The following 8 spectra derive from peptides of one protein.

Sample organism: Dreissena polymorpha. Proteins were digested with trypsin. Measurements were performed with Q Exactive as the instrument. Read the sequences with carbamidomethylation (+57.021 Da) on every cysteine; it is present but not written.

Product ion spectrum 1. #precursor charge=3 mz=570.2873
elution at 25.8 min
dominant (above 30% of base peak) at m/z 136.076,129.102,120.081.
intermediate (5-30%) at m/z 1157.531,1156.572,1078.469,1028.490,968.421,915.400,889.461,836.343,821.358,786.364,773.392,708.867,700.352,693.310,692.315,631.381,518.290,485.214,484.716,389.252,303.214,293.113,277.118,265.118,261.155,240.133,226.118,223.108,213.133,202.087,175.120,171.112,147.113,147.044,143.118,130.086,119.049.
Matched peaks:
129.102  y1-H2O
130.086  y1-NH3
136.076  Y immonium
147.113  y1
261.155  y2
265.118  a2
293.113  b2
389.252  y3
518.290  y4
631.381  y5
700.352  y11-NH3 2+
708.867  y11 2+
773.392  y12 2+
836.343  b6
1078.469  b8
Candidates: {"YEEEREIEIEKNK": "confident, 99%"}

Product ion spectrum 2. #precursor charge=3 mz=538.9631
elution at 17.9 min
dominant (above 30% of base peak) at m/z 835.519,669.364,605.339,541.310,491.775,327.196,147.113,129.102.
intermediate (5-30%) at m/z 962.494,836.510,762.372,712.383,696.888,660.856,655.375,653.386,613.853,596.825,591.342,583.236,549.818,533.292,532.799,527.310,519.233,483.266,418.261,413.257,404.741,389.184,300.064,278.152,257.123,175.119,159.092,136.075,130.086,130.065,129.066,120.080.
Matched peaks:
129.102  y1-H2O
130.086  y1-NH3
147.113  y1
257.123  int. QQ
278.152  y2
327.196  b5 2+
389.184  y3-NH3
483.266  b8-NH3 2+
491.775  b8 2+
532.799  b9-NH3 2+
533.292  prec-NH3 3+
541.310  b9 2+
596.825  b10-NH3 2+
605.339  b10 2+
653.386  b5
660.856  b11-NH3 2+
669.364  b11 2+
762.372  y6
962.494  y8
Candidates: {"RRKPDSIEVQQMK": "confident, 99%"}

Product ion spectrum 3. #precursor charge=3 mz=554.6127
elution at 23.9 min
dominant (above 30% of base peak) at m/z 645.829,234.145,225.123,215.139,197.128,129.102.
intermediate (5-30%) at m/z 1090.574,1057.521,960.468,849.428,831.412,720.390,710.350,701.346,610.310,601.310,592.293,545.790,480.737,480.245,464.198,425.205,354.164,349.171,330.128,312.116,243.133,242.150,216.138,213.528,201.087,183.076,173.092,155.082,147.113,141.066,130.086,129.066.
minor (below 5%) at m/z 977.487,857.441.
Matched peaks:
129.102  y1-H2O
130.086  y1-NH3
147.113  y1
173.092  int. EA-CO
183.076  int. EA-H2O
201.087  int. EA
215.139  a2
225.123  b2-H2O
234.145  y2
242.150  int. LQ
243.133  b2
312.116  int. EAE-H2O
330.128  int. EAE
349.171  y3
354.164  b3-H2O
425.205  b4-H2O
464.198  y4
480.245  y8-H2O 2+
480.737  y8-NH3 2+
545.790  y9 2+
592.293  y5
601.310  y10-H2O 2+
610.310  y10 2+
645.829  y11 2+
701.346  y12-H2O 2+
710.350  y12 2+
720.390  y6
831.412  y7-H2O
849.428  y7
960.468  y8-NH3
977.487  y8
1090.574  y9
Candidates: {"ELEAELQEKKDDSK": "confident, 99%"}

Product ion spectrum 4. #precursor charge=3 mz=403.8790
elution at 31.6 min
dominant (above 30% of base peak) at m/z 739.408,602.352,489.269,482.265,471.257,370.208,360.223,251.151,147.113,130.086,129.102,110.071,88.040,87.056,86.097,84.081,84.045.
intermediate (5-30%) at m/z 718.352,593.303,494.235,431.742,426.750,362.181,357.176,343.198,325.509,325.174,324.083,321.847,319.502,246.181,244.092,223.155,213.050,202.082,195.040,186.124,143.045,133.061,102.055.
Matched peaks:
84.045  E-H2O immonium
84.081  K-NH3 immonium
86.097  L/I immonium
87.056  a1
88.040  D immonium
102.055  E immonium
110.071  H immonium
129.102  y1-H2O
130.086  y1-NH3
147.113  y1
202.082  a2
213.050  b2-NH3
223.155  int. LH-CO
244.092  int. DQ
246.181  y2
251.151  int. LH
343.198  y3-NH3
357.176  int. DQL
360.223  y3
370.208  y6 2+
426.750  y7 2+
471.257  y4-H2O
482.265  y8-NH3 2+
489.269  y4
494.235  int. DQLH
602.352  y5
739.408  y6
Candidates: {"NDQLHLENVK": "confident, 99%"}

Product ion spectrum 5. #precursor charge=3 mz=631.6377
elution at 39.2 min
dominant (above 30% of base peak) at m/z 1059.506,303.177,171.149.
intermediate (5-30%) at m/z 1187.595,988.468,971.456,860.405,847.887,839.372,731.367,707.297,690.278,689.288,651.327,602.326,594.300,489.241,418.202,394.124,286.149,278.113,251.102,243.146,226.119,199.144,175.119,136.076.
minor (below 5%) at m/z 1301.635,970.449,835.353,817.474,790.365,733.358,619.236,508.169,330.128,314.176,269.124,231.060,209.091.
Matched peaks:
136.076  Y immonium
171.149  a2
175.119  y1
199.144  b2
231.060  int. DD
243.146  int. NK
278.113  int. YN
286.149  y2-NH3
303.177  y2
314.176  b3
330.128  int. VDD
394.124  int. DDY
418.202  y3
489.241  y4
508.169  int. DDYN
594.300  y10 2+
602.326  y5
651.327  y11 2+
689.288  b6-NH3
731.367  y6
790.365  y13 2+
839.372  y14-NH3 2+
847.887  y14 2+
860.405  y7
970.449  y8-H2O
971.456  y8-NH3
988.468  y8
1059.506  y9
1187.595  y10
1301.635  y11
Candidates: {"VVDDYNKAQEEIADQR": "confident, 99%"}

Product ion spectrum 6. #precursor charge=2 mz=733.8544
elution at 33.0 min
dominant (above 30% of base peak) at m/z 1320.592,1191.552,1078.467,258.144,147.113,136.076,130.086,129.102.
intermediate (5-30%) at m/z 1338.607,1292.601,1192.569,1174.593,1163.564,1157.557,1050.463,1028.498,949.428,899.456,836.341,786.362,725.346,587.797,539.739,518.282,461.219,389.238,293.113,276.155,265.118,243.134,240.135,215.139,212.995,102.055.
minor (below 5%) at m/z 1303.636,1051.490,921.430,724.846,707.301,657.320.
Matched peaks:
102.055  E immonium
129.102  y1-H2O
130.086  y1-NH3
136.076  Y immonium
147.113  y1
215.139  int. EI-CO
243.134  int. EI
258.144  y2-H2O
265.118  a2
276.155  y2
293.113  b2
389.238  y3
518.282  y4
539.739  b8 2+
587.797  y9 2+
707.301  b5
724.846  prec-H2O 2+
725.346  prec-NH3 2+
836.341  b6
921.430  a7
949.428  b7
1078.467  b8
1157.557  y9-NH3
1163.564  a9
1174.593  y9
1191.552  b9
1292.601  a10
1303.636  y10
1320.592  b10
Candidates: {"YEEEREIEIEK": "confident, 99%"}

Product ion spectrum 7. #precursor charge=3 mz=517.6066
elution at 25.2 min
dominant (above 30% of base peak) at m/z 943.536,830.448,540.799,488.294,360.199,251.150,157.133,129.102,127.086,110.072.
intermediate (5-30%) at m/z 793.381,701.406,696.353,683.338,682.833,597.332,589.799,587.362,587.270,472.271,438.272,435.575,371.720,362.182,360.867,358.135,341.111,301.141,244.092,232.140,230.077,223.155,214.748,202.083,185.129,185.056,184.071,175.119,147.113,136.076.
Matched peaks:
110.072  H immonium
175.119  y1
202.083  a2
223.155  int. LH-CO
230.077  b2
232.140  y2
244.092  int. DQ
251.150  int. LH
341.111  b3-NH3
358.135  b3
360.199  y3
472.271  y8 2+
488.294  y4
540.799  y9 2+
587.362  y5
701.406  y6
830.448  y7
943.536  y8
Candidates: {"NDQLHLENVKQGR": "confident, 99%"}

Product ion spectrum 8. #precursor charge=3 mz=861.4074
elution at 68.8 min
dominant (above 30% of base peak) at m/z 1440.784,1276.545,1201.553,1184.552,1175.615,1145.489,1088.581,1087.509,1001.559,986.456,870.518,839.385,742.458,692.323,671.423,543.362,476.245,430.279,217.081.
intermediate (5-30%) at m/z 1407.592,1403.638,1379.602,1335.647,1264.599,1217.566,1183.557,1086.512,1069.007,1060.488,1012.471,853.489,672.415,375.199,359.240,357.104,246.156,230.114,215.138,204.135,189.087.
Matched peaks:
189.087  a2
217.081  b2
230.114  int. TQ
246.156  y2
359.240  y3
430.279  y4
543.362  y5
671.423  y6
742.458  y7
853.489  y8-NH3
870.518  y8
1001.559  y9
1012.471  y18 2+
1060.488  y19-NH3 2+
1069.007  y19 2+
1088.581  y10
1145.489  b10
1175.615  y11
1183.557  y21 2+
1276.545  b11
1407.592  b12
Candidates: {"SETQLAERDDMMSSMQAQLALAR": "confident, 99%"}

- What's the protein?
  FERM domain-containing protein (DPMN_055454, A0A9D4CQT9).

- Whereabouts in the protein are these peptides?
  RRKPDSIEVQQMK (294-306), VVDDYNKAQEEIADQR (371-386), SETQLAERDDMMSSMQAQLALAR (424-446), YEEEREIEIEK (493-503), YEEEREIEIEKNK (493-505), ELEAELQEKKDDSK (513-526), NDQLHLENVK (530-539), NDQLHLENVKQGR (530-542).

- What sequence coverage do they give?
  The covered part amounts to 92 of 566 residues (16%).